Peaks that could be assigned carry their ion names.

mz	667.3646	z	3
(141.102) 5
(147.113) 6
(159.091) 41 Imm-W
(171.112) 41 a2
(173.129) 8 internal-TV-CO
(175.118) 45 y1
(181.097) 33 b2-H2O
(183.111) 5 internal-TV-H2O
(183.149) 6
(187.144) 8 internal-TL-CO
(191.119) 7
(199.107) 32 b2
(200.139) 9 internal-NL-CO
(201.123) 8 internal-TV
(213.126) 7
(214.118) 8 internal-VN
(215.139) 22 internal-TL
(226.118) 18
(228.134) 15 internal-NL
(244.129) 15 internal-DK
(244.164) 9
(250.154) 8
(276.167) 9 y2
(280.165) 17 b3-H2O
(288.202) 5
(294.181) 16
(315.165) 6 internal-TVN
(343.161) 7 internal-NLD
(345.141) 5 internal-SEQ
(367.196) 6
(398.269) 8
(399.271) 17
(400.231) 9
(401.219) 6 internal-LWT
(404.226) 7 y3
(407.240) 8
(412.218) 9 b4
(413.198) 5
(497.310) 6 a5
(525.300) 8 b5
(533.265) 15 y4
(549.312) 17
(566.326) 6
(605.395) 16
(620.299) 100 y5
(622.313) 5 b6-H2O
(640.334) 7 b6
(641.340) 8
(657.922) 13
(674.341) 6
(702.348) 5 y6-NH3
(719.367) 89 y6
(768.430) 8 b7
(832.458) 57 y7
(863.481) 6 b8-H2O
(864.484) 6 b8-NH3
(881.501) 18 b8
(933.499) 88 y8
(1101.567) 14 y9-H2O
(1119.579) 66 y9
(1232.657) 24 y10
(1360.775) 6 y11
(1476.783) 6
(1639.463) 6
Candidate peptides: {"PTVNLDKLWTLVSEQTR": 0.99}
Modified residues: none
Monoisotopic mass: 1999.0738 Da
Mass error: -0.9 ppm
Intensity explained: 80%
Protein: Large ribosomal subunit protein uL15 (RPL27A, P46776)
Protein's organism: Homo sapiens
Order not shown by the fragments: P1-T2, V3-N4

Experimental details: The sample derives from Homo sapiens. Recorded for this sample: material: colon mucosa biopsy; clinical group: rheumatoid arthritis, gastrointestinal healthy; method: label-free LC-MS/MS, Q Exactive Plus, positive DDA. Fragmentation was carried out by HCD.